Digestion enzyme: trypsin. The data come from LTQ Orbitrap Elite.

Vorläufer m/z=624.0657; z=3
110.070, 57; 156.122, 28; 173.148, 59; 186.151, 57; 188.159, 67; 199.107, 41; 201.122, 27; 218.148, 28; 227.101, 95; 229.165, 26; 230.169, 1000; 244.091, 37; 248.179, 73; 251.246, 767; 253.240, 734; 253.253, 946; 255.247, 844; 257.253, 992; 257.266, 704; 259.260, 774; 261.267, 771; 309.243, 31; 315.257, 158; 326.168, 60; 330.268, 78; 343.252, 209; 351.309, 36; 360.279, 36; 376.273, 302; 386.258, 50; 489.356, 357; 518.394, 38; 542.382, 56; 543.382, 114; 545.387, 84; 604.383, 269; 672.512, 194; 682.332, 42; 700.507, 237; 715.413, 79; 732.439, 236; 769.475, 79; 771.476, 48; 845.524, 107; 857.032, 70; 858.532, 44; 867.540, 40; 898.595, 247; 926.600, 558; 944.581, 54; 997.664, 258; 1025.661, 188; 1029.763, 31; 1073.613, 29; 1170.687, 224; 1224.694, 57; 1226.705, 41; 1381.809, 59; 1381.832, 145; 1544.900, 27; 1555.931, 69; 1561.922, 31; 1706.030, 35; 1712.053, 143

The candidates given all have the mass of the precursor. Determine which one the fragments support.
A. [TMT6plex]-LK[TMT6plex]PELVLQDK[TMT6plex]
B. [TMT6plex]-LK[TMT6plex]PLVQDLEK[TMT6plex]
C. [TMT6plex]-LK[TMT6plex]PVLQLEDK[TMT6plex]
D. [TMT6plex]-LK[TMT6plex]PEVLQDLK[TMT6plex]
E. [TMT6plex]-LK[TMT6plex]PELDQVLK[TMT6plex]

D

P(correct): 99%
Explained peaks: 376.27 is y(1) | 489.36 is y(2) | 604.38 is y(3) | 732.44 is y(4) | 845.52 is y(5) | 1170.69 is y(8) | 343.25 is b(1) | 700.51 is b(2) | 926.60 is b(4) | 1025.66 is b(5) | 1381.83 is b(8) | 715.41 is y(4)-NH3 | 315.26 is a(1) | 672.51 is a(2) | 326.17 is int(PEV) | 682.33 is int(PEVLQD) | 230.17 is whole tag